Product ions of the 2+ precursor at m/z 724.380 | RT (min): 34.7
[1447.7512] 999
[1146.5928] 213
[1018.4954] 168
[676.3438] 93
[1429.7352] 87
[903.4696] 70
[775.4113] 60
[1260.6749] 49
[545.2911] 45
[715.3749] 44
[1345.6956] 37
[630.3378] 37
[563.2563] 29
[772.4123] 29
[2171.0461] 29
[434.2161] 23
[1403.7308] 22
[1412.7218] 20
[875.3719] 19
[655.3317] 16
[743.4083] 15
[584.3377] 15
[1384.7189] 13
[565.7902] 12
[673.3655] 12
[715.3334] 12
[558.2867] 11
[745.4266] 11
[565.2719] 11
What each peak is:
y3: 434.22
y4: 563.26
y5: 676.34
y6: 775.41
y7: 903.47
y8: 1018.50
y9: 1146.59
y10(2+): 630.34
b5: 545.29
b7: 772.41
b6-H2O: 655.33
prec-H2O(2+): 715.37
prec: 1447.75
Likeliest peptide: TSIKDQVIEMQR [very strong]
Molecular formula: C60H106N18O21S
Share of listed intensity explained: 83%
Bonds covered: 8 of 11
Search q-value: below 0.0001
Measured neutral mass: 1446.745 Da
Order taken from the database: T1-S2, M10-R12

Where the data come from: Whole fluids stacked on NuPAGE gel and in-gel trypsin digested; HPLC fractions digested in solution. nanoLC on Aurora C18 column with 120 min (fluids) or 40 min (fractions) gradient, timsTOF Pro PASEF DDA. Peptides were produced with trypsin as the protease. Spectrometer: timsTOF Pro.